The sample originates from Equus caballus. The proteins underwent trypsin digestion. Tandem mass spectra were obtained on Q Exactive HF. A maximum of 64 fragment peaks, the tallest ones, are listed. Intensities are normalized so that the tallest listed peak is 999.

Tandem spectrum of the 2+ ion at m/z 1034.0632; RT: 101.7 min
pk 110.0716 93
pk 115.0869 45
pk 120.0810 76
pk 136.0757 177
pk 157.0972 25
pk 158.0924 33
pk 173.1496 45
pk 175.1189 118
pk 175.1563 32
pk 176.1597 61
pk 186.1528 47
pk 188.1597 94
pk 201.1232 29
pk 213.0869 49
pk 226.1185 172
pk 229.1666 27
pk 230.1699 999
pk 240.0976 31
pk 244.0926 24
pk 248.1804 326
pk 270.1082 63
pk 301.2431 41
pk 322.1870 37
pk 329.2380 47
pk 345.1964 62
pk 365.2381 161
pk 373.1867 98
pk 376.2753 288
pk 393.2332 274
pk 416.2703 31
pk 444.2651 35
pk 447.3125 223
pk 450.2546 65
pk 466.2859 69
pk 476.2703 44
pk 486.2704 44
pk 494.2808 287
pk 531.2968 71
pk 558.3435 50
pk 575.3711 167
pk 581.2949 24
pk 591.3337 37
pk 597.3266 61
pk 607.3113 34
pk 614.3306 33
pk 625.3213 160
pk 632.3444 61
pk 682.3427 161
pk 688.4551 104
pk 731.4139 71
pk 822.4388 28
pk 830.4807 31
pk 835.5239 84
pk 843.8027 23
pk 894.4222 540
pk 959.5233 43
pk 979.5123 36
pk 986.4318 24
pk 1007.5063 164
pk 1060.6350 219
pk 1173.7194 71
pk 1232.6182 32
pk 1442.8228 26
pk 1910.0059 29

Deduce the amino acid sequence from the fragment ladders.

The precursor m/z of 1034.0632 at charge 2+ translates to a neutral mass of 2066.112 Da.

y series, reading in from the C-terminus, initial value water plus a proton (19.018):
y1 376.2753: +357.2575 = K(+229.16)
y2 447.3125: +71.0372 = A
y3 575.3711: +128.0586 = Q
y4 688.4551: +113.0840 = L/I
y5 835.5239: +147.0688 = F
y7 1060.6350: +225.1111 = possibly P + Q
y8 1173.7194: +113.0844 = L/I
y ion 1442.8228: +269.1034 = an unread stretch
What remains between the final y ion and the whole peptide (MH+)? 624.30 = an unread stretch

b ions: N-terminus first, starting mass one proton (1.007):
b1 393.2332: +392.2259 = Y with the terminal +229.16
b2 494.2808: +101.0476 = T
b3 625.3213: +131.0405 = M
b4 682.3427: +57.0214 = G
b6 894.4222: +212.0795 = possibly D + P
b7 1007.5063: +113.0841 = L/I
b9 1232.6182: +225.1119 = possibly P + Q

Reading, N- to C-terminus: [+229.1629]-YTMG[gap 212.0795]L[gap 225.1119]FLQAK[+229.1629] (unresolved stretches are given as masses). L = Leu or Ile.

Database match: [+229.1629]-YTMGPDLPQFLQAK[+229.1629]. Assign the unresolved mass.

The gap of 212.0795 is PD, calculated 212.080.
The gap of 225.1119 is PQ, calculated 225.111.
The whole peptide comes to 2066.128 Da, against 2066.112 measured.

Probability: 99%
Ions assigned: 120.0810: imm(F), 136.0757: imm(Y), 213.0869: int PD, 226.1185: int PQ, 230.1699: whole tag, 270.1082: int GPD, 365.2381: a1, 373.1867: int PQF, 376.2753: y1, 393.2332: b1, 447.3125: y2, 466.2859: a2, 476.2703: b2-H2O, 486.2704: int LPQF, 494.2808: b2, 558.3435: y3-NH3, 575.3711: y3, 597.3266: a3, 607.3113: b3-H2O, 614.3306: int PQFLQ, 625.3213: b3, 682.3427: b4, 688.4551: y4, 835.5239: y5, 894.4222: b6, 979.5123: a7, 1007.5063: b7, 1060.6350: y7, 1173.7194: y8, 1232.6182: b9, 1442.8228: y11